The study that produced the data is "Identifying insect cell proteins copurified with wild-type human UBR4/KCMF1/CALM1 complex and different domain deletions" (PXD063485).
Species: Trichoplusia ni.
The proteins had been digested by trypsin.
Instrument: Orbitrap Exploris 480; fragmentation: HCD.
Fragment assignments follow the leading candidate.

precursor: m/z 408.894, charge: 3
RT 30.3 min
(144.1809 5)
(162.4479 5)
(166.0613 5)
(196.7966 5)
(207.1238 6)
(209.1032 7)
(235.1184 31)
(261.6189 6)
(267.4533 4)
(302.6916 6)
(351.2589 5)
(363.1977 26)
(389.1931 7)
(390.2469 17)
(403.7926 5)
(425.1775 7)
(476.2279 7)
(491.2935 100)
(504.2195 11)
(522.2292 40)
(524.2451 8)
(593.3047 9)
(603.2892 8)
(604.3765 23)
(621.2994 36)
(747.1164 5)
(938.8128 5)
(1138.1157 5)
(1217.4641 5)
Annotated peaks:
- 207.1238: a2
- 209.1032: internal-HA
- 235.1184: b2
- 261.6189: b5²⁺
- 302.6916: y5²⁺
- 389.1931: b4-H2O
- 390.2469: y3
- 425.1775: internal-HATD
- 491.2935: y4
- 504.2195: b5-H2O
- 522.2292: b5
- 593.3047: a6
- 603.2892: b6-H2O
- 604.3765: y5
- 621.2994: b6
Proposed sequence: PHATDVITSRK, probability 0.98
Mods: none | Monoisotopic mass: 1223.6622 Da | Share of listed intensity explained: 76% | From protein: La-related protein 1-like (LOC113508673, A0A7E5X2W4) | Position in protein: 963-973